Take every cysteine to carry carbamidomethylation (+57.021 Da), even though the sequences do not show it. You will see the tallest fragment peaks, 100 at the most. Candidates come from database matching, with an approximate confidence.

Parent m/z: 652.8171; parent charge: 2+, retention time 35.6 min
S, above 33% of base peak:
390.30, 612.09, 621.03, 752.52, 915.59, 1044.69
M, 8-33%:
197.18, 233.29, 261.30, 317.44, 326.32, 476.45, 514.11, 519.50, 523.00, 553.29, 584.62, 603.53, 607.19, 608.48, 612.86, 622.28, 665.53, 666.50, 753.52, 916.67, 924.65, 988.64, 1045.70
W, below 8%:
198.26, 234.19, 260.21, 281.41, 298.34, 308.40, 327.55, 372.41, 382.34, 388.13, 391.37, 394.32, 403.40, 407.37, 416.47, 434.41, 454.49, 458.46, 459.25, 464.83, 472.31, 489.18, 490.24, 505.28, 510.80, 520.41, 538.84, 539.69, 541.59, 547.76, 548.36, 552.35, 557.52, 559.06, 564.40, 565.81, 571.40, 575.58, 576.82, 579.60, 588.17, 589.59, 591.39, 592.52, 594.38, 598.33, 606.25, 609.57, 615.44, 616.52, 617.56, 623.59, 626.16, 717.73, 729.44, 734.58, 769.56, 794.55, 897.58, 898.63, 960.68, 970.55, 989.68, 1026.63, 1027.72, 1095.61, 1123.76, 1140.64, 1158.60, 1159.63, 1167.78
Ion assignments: y3 = 317.44 | y4 = 454.49 | y6 = 608.48 | y7 = 665.53 | y8 = 752.52 | y9 = 915.59 | y10 = 1044.69 | y10++ = 523.00 | b2 = 261.30 | b3 = 390.30 | b4 = 553.29 | b7 = 794.55 | b9 = 988.64 | b11 = 1158.60 | y8-H2O = 734.58 | y9-H2O = 897.58 | y10-H2O = 1026.63 | y10-H2O++ = 514.11 | b5-H2O = 622.28 | b9-H2O = 970.55 | a2 = 233.29 | b3 iso1 = 391.37 | y6 iso1 = 609.57 | y7 iso1 = 666.50 | y8 iso1 = 753.52 | y9 iso1 = 916.67 | b9 iso1 = 989.68 | y10 iso1 = 1045.70
Call: M[Oxidation]LEYSGPGHGIK
Reliability: near certain, 99%
Modifications: oxidation on M1
Molecular formula: C57H89N15O18S
Theoretical neutral mass: 1303.6231 Da
Mass error: -2.6 ppm
Intensity explained: 54%
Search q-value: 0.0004
Measured neutral mass: 1303.620 Da

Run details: The sample was prepared from Drosophila melanogaster. Sample details: strain: S2; material: cells, immunoprecipitated gel band. Protease: trypsin. Acquisition: CID on LTQ Orbitrap Elite. Fragments were measured at unit resolution, so match them within 0.5 m/z.